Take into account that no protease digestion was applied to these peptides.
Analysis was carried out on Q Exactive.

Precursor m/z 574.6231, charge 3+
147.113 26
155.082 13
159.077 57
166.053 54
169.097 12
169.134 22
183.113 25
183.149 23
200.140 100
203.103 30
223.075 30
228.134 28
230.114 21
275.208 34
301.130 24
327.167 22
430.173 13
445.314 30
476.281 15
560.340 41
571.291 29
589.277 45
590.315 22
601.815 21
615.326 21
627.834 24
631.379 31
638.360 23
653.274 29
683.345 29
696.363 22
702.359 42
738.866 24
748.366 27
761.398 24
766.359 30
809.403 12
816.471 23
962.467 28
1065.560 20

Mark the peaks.
ion	m/z
y1 +K	147.11
y2 +K	275.21
y4 +AV	445.31
y5 +D	560.34
y6 +A	631.38
y10	1065.56
y11^2 +H	601.82
y12^2 +Y	683.35
b2 +NL	228.13
y13-H2O^2	738.87
a2	200.14
internal-EYH	430.17

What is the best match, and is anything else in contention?
NLEYHSSM(ox)IADAVKK
Confidence: 99%

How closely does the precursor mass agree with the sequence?
Expected m/z 574.6224; deviation +1.2 ppm.